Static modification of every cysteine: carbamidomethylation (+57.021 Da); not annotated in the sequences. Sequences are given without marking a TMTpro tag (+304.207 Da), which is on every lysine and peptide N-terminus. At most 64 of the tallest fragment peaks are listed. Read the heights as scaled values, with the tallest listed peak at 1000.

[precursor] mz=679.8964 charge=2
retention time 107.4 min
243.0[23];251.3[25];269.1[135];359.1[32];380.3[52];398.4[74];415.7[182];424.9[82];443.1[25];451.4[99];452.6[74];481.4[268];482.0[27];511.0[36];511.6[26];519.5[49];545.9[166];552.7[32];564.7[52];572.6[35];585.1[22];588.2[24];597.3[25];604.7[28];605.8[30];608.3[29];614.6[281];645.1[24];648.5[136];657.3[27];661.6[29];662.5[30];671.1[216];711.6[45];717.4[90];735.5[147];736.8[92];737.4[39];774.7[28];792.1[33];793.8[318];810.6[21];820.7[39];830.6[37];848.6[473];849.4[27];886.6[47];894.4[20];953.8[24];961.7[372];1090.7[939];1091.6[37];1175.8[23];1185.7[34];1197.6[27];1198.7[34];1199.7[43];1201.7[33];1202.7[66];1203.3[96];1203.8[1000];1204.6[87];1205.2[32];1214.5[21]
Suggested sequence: TLESLIELH, 0.99
Modifications: only the fixed ones
Formula: C55[13C]7H104N12[15N]2O19
Error: +0.3 ppm
Bond coverage: 7 of 8
From protein: Tubby-related protein 1 (Tulp1, Q9Z273)
Organism: Mus musculus
Cleavage: one end was not made by the enzyme
Residues the ladder does not order: T1-L2
Peak labels:
269.1 → y2
398.4 → y3
711.6 → y6
519.5 → b2
648.5 → b3
735.5 → b4
848.6 → b5
961.7 → b6
1090.7 → b7
1203.8 → b8
251.3 → y2-H2O
380.3 → y3-H2O
717.4 → b4-H2O
830.6 → b5-H2O
1185.7 → b8-H2O
1175.8 → a8
671.1 → p-H2O 2+
1091.6 → b7 13C
1204.6 → b8 13C

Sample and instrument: Material from Mus musculus was analysed. Recorded for this sample: material: retina; mixed conditions: nine mouse strains at 4, 12 and 18 months, both sexes, plus pooled carrier channel. Digestion enzyme: trypsin. MS2 spectra: CID, acquired on Orbitrap Eclipse. MS2 resolution: low (0.5 m/z tolerance).